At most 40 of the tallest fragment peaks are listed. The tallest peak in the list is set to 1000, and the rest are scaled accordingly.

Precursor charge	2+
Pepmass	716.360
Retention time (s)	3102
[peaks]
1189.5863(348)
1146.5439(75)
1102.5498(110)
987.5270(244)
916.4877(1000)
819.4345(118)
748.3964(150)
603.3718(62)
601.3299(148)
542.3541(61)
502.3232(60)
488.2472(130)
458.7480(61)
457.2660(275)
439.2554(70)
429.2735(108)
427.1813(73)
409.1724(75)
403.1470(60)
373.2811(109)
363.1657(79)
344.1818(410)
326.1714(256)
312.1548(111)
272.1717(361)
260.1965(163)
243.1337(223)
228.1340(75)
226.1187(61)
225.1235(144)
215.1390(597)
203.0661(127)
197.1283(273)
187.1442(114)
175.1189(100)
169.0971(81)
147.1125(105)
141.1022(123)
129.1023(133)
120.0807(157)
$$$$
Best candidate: ELSDAPAFISQ(+0.98)PR - 99%
Molecular formula: C63H98N16O22; Calculated mass: 1430.7042 Da; Bonds covered: 10 of 12; From protein: Titin (TTN, Q8WZ42); Position in protein: 34056-34068
Fragment ions: {"916.4877": "y8", "215.1390": "a2", "272.1717": "y2", "1189.5863": "y11", "987.5270": "y9", "243.1337": "b2", "120.0807": "imm(F)", "748.3964": "y6", "601.3299": "y5", "225.1235": "b2-H2O", "488.2472": "y4", "203.0661": "int. SD", "141.1022": "int. AP-CO", "819.4345": "y7", "312.1548": "b3-H2O", "1102.5498": "y10", "175.1189": "y1", "169.0971": "int. AP", "427.1813": "b4-H2O", "458.7480": "y8^2"}

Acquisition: Taxon: Homo sapiens. Recorded for this sample: clinical group: histologically normal; time: adult; material: heart; extract: basic reversed-phase peptide fractionation; method: basic reversed-phase fractionation, LTQ Orbitrap Elite; fraction: 17. Cleavage enzyme: trypsin. MS/MS fragmentation: HCD.